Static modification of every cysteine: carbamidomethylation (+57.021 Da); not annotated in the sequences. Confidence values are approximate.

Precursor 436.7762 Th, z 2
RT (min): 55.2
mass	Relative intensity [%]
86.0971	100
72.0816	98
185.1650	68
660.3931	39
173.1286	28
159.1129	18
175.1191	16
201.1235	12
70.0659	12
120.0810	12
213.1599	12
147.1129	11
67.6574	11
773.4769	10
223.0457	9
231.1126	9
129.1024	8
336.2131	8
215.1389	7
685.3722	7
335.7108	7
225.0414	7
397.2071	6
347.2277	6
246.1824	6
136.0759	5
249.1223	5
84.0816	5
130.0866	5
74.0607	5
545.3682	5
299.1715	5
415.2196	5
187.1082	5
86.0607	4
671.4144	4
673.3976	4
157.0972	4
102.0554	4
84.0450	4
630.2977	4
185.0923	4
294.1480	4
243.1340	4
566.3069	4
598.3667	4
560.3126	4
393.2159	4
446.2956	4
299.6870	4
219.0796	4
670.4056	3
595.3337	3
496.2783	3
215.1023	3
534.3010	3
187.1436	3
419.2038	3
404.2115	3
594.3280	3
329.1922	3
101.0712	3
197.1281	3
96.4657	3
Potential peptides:
1. VIDVVTVK (0.99)
Molecular formula: C40H73N9O12
Bonds covered: 7 of 7
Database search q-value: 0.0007
Measured neutral mass: 871.538 Da
Order taken from the database: none
Annotated peaks:
  86.0971 imm L/I
  72.0816 imm V
  185.1650 a_2
  660.3931 y_6
  173.1286 int VT-CO
  201.1235 int VT
  213.1599 b_2
  147.1129 y_1
  773.4769 y_7
  129.1024 y_1-H2O
  215.1389 y_4-NH3 2+
  347.2277 y_3
  246.1824 y_2
  84.0816 imm K-NH3
  130.0866 y_1-NH3
  74.0607 imm T
  545.3682 y_5
  415.2196 int DVVT
  187.1082 int DV-CO
  446.2956 y_4
  215.1023 int DV

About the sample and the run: The study covers Caenorhabditis briggsae and Pristionchus pacificus. Proteins were subjected to digestion with trypsin. Acquisition: HCD on Q Exactive Plus.